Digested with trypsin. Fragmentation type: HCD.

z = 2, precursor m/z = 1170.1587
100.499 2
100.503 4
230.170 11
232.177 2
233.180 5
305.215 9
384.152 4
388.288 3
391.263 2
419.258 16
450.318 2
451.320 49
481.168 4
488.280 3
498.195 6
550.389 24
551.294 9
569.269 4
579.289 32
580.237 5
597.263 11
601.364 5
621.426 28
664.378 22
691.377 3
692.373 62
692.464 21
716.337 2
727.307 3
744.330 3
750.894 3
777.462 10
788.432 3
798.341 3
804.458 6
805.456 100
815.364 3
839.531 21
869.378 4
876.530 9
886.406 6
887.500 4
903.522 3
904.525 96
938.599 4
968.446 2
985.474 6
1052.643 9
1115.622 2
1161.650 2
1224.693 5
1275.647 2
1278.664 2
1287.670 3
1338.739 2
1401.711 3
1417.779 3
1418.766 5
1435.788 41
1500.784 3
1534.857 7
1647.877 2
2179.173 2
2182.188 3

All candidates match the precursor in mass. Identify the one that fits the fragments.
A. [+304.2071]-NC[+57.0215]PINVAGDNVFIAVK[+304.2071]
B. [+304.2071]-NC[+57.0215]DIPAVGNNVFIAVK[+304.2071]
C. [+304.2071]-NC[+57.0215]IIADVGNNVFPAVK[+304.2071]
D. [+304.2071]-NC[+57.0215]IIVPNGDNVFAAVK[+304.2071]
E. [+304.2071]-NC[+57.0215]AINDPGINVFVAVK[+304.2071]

The answer is D. Number of matched b and y ions: 5 for A, 5 for B, 8 for C, 20 for D and 5 for E.

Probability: 0.99
Ion assignments: 305.215: intact tag, 384.152: PNGD internal, 391.263: a1, 419.258: b1, 451.320: y1, 498.195: PNGDN internal, 550.389: y2, 551.294: a2, 579.289: b2, 597.263: PNGDNV internal, 621.426: y3, 664.378: a3, 692.373: b3, 692.464: y4, 777.462: a4, 788.432: b4-NH3, 805.456: b4, 839.531: y5, 876.530: a5, 887.500: b5-NH3, 904.525: b5, 938.599: y6, 1052.643: y7, 1115.622: b7, 1161.650: prec-NH3(2+), 1224.693: y9, 1287.670: b9, 1338.739: y10, 1401.711: b10, 1417.779: y11-H2O, 1418.766: y11-NH3, 1435.788: y11, 1500.784: b11, 1534.857: y12